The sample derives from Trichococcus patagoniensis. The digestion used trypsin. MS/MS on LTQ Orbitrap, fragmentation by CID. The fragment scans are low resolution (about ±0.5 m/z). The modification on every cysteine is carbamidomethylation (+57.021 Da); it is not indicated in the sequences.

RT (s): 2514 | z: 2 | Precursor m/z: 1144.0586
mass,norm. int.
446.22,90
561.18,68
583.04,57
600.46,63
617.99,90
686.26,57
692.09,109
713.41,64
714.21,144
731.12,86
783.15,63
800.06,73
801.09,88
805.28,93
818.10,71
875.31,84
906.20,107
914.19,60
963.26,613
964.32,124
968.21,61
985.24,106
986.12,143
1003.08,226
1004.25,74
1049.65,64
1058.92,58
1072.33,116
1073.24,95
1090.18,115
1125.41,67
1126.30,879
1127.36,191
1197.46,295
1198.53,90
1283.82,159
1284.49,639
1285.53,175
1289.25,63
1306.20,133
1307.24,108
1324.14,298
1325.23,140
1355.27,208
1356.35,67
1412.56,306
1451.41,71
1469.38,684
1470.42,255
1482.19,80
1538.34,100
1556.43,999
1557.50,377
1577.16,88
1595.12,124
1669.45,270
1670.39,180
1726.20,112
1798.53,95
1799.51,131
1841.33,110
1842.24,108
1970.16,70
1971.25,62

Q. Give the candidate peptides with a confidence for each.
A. LGGNFELSGGASAYGTLMDEGIK
Probability: 0.99
Also possible: none

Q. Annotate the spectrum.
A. 446.22 y4; 561.18 y5; 617.99 b6; 692.09 y6; 714.21 b7-NH3; 731.12 b7; 800.06 b8-H2O; 801.09 b8-NH3; 805.28 y7; 818.10 b8; 875.31 b9; 906.20 y8; 914.19 b10-H2O; 963.26 y9; 964.32 y9 M+1; 985.24 b11-H2O; 986.12 b11-NH3; 1003.08 b11; 1004.25 b11 M+1; 1049.65 y21-H2O++; 1058.92 y21++; 1072.33 b12-H2O; 1090.18 b12; 1126.30 y10; 1127.36 y10 M+1; 1197.46 y11; 1198.53 y11 M+1; 1284.49 y12; 1285.53 y12 M+1; 1306.20 b14-H2O; 1307.24 b14-H2O M+1; 1324.14 b14; 1325.23 b14 M+1; 1355.27 y13; 1356.35 y13 M+1; 1412.56 y14; 1451.41 y15-H2O; 1469.38 y15; 1470.42 y15 M+1; 1482.19 b16; 1556.43 y16; 1557.50 y16 M+1; 1669.45 y17; 1670.39 y17 M+1; 1798.53 y18

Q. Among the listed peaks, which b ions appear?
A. b6, b7, b8, b9, b11, b12, b14 and b16.

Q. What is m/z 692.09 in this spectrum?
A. That's y6 at m/z 692.09, in other words the last 6 residues (MDEGIK), charge 1+.

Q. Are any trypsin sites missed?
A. It has none.